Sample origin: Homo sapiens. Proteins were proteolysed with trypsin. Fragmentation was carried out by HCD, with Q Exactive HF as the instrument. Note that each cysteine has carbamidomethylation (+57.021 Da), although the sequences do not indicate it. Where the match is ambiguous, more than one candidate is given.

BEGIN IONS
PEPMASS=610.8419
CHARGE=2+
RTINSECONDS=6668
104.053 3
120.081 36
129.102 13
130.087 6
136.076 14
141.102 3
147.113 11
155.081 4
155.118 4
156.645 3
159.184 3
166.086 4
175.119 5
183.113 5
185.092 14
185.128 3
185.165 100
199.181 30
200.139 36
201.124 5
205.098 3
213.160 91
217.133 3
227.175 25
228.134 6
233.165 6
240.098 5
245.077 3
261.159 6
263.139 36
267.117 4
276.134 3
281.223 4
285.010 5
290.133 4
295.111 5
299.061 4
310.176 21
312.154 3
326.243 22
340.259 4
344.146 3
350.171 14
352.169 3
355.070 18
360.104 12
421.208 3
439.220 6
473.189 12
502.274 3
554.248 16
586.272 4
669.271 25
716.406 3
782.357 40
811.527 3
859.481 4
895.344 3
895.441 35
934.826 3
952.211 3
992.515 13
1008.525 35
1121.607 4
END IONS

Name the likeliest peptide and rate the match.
{"VLLLIDDEYK": 0.99}

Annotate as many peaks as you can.
129.102  y(1)-H2O
130.087  y(1)-NH3
136.076  immonium Y
147.113  y(1)
185.165  a(2)
199.181  LL-CO internal
213.160  b(2)
227.175  LL internal
245.077  DE internal
310.176  y(2)
326.243  b(3)
340.259  LLL internal
344.146  IDD internal
360.104  DDE internal
421.208  y(3)-H2O
439.220  y(3)
473.189  IDDE internal
554.248  y(4)
669.271  y(5)
782.357  y(6)
895.441  y(7)
1008.525  y(8)
1121.607  y(9)

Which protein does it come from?
ER membrane protein complex subunit 1 (EMC1, Q8N766), residues 639 to 648.

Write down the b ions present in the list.
b2 and b3.